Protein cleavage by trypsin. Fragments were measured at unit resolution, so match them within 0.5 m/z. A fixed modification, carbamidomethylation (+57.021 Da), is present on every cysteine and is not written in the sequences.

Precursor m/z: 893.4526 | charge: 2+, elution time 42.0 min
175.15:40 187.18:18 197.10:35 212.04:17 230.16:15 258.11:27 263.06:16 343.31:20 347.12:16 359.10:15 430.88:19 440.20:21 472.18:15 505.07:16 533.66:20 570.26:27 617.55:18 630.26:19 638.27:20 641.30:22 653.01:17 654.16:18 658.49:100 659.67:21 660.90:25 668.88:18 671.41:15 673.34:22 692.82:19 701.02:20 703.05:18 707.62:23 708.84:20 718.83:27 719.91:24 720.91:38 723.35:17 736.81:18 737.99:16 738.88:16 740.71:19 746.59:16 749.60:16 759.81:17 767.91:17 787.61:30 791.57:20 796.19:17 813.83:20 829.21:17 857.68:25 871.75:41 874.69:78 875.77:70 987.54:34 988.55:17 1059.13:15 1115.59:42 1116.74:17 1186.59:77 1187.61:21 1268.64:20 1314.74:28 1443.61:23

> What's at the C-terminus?
R = arginine.

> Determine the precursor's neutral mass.
The expression (m/z − 1.00728) × 2 evaluates to 1784.891 Da.

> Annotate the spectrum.
175.15 = y1+ | 658.49 = y6+ | 787.61 = y7+ | 874.69 = y8+ | 987.54 = y9+ | 1115.59 = y10+ | 1186.59 = y11+ | 1314.74 = y12+ | 1443.61 = y13+ | 343.31 = b3+ | 472.18 = b4+ | 671.41 = b6+ | 197.10 = b2-H2O+ | 187.18 = a2+ | 659.67 = y6+ isotope | 988.55 = y9+ isotope | 1116.74 = y10+ isotope | 1187.61 = y11+ isotope

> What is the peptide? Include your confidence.
LTQEQAQLSEPLGTDR
How sure: very high